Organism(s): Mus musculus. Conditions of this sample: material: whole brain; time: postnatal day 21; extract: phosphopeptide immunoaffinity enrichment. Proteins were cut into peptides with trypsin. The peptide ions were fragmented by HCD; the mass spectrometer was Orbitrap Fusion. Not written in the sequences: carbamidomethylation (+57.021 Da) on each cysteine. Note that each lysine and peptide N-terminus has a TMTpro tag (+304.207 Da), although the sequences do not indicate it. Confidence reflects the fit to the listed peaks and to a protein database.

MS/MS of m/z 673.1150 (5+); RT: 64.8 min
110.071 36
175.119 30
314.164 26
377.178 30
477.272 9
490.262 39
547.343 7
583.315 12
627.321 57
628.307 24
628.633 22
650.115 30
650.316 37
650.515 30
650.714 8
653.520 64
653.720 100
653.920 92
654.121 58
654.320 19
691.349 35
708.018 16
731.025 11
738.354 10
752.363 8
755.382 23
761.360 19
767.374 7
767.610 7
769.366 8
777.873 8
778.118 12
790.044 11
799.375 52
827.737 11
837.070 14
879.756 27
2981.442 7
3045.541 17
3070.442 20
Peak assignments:
mz,ion
175.12,y1
377.18,y3
490.26,y4
627.32,y5
314.16,y5^2+
755.38,y6
547.34,b2
477.27,b5^2+
583.32,b7^2+
691.35,b9^2+
738.35,y6-NH3
653.52,prec-H3PO4^5+
110.07,immonium H
653.72,prec-H3PO4^5+ iso1
653.92,prec-H3PO4^5+ iso2
654.12,prec-H3PO4^5+ iso3
Ranking:
1. LESYRPDTDLS(ph)REDTGCNLQHISDR: 50%
2. LESYRPDTDLSREDT(ph)GCNLQHISDR: 35%
Taxon: Mus musculus